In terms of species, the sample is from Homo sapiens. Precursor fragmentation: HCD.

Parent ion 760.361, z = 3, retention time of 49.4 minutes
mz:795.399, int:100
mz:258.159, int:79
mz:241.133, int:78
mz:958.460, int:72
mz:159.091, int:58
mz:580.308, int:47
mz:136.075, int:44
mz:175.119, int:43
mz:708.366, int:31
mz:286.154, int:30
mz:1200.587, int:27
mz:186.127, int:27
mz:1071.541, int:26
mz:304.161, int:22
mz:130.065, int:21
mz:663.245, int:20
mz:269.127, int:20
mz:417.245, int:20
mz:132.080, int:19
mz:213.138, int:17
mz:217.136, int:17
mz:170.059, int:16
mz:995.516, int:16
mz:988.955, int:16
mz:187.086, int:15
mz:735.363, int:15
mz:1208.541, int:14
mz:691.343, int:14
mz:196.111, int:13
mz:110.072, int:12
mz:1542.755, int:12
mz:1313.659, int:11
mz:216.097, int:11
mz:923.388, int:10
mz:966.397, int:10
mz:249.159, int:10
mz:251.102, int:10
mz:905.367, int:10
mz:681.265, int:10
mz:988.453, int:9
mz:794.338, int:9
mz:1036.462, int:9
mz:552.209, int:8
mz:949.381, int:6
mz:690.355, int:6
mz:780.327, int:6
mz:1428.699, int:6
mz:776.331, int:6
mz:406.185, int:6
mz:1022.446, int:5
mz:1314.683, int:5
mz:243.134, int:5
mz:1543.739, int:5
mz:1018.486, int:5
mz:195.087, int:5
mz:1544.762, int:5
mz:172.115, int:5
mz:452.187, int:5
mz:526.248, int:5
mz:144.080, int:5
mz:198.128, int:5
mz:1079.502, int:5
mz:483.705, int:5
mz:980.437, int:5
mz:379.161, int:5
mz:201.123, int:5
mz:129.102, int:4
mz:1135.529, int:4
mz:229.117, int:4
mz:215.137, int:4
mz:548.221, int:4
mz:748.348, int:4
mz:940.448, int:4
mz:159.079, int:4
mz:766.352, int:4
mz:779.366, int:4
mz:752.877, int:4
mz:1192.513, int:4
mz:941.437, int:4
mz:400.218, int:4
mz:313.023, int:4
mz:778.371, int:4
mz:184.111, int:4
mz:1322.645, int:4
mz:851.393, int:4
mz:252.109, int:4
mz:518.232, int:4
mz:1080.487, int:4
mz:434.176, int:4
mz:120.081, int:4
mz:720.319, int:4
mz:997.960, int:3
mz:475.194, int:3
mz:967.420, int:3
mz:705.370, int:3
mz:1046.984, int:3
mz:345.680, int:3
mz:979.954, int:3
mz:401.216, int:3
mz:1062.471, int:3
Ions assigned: 175.119 = y1+ +R, 304.161 = y2+ +E, 417.245 = y3+ +L, 580.308 = y4+ +Y, 708.366 = y5+ +Q, 795.399 = y6+ +S, 958.460 = y7+ +Y, 1071.541 = y8+ +L, 1200.587 = y9+ +E, 1313.659 = y10+ +I, 1428.699 = y11+ +D, 286.154 = b2+ +WV, 966.397 = b9+, 483.705 = b9++, 1208.541 = b11+ +IE, 988.453 = b17++, 400.218 = y3-NH3+, 690.355 = y5-H2O+, 691.343 = y5-NH3+, 345.680 = y5-H2O++, 778.371 = y6-NH3+, 940.448 = y7-H2O+, 941.437 = y7-NH3+, 988.955 = y17-NH3++, 949.381 = b9-NH3+, 475.194 = b9-NH3++, 1062.471 = b10-NH3+, 979.954 = b17-NH3++, 258.159 = a2+, 195.087 = int GH, 201.123 = int VE-CO, 215.137 = int IE-CO, 216.097 = int SQ, 229.117 = int VE, 243.134 = int IE, 251.102 = int YS, 252.109 = int HN, 379.161 = int YSQ, 110.072 = imm. H, 136.075 = imm. Y, 159.091 = imm. W
Shortlist:
1. WVEGAGHNDIELYSQYLER (0.99)
Monoisotopic mass: 2278.0655 Da | Species: Homo sapiens | Measured neutral mass: 2278.061 Da | Order not shown by the fragments: W1-V2, E3-N8